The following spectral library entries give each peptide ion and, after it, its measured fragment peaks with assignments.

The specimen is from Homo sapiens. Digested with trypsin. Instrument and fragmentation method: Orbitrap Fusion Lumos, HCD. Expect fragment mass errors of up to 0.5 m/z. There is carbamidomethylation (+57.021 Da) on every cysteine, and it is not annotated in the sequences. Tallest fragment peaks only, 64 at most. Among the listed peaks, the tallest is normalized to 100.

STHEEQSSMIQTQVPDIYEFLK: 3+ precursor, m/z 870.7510
170.09 : 28
173.01 : 23
175.30 : 33
185.08 : 23
212.06 : 35
212.96 : 31
230.06 : 40
234.12 : 34
243.10 : 44
244.06 : 23
261.18 : 26
277.26 : 22
293.24 : 28
315.21 : 32
326.35 : 50
356.13 : 28
360.98 : 22
400.13 : 23 [b7++]
417.10 : 32
431.19 : 24
440.34 : 23
445.24 : 29
455.03 : 22 [b4]
473.45 : 30
495.89 : 28
512.89 : 100 [y8++]
535.28 : 33
535.82 : 22
544.18 : 24
584.47 : 22
618.21 : 27
657.54 : 23
671.17 : 46
694.73 : 23
699.08 : 33 [y5]
712.13 : 32 [b6]
753.73 : 26
814.96 : 39
815.67 : 26
833.70 : 22
856.77 : 35
868.34 : 36 [b8-H2O]
886.10 : 30 [b8]
906.27 : 24 [y15++]
909.48 : 22 [y7-H2O]
914.20 : 28
933.42 : 27
967.61 : 35
971.01 : 26
989.81 : 37
999.42 : 35 [b9-H2O]
1017.53 : 39 [b9]
1024.47 : 78 [y8]
1025.51 : 34 [y8 iso1]
1036.96 : 22
1069.49 : 67
1070.33 : 50
1071.15 : 24
1075.54 : 35
1102.60 : 23 [b19++]
1171.79 : 29
1185.50 : 23
1303.15 : 24
1385.47 : 22
Confidence: 0.99